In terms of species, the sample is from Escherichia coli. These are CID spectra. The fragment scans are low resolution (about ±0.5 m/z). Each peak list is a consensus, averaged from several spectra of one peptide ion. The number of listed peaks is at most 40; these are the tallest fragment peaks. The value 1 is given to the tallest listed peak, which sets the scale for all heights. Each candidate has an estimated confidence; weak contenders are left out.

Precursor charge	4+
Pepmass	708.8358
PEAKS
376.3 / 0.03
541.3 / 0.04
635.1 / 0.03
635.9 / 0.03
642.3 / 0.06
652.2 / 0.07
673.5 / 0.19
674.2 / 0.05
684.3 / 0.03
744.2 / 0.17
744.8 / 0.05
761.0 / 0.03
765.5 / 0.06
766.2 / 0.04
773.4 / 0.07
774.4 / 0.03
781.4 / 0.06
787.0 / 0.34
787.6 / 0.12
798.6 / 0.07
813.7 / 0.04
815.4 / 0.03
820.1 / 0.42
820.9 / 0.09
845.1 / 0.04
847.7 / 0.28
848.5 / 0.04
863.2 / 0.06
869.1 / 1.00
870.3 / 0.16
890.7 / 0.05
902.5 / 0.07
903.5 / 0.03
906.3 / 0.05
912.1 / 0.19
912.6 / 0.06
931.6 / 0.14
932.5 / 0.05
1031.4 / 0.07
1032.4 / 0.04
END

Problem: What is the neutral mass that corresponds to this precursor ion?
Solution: Result 2831.314 Da; calc: (m/z − 1.00728) × 4.

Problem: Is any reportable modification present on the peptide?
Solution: Yes, modified as follows: oxidation on M3 and oxidation on M13.

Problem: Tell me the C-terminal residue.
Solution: Lysine (K)

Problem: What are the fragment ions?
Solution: 376.3 = b3, 541.3 = y5, 642.3 = y6, 673.5 = y18^3+, 744.2 = y20^3+, 761.0 = y14^2+, 773.4 = y7, 774.4 = y7 isotope, 787.0 = y21^3+, 815.4 = b7, 820.1 = y22^3+, 845.1 = b15^2+, 869.1 = y23^3+, 902.5 = y8, 903.5 = y8 isotope, 912.1 = y24^3+, 931.6 = y17^2+, 1031.4 = y9, 1032.4 = y9 isotope

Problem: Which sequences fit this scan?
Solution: VEM[+15.9949]VQIVRPEDSM[+15.9949]AALEEMTGHAEK
Estimated probability: 98%

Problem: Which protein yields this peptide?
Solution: Serine--tRNA ligase (serS, P0A8L1), residues 290 to 314.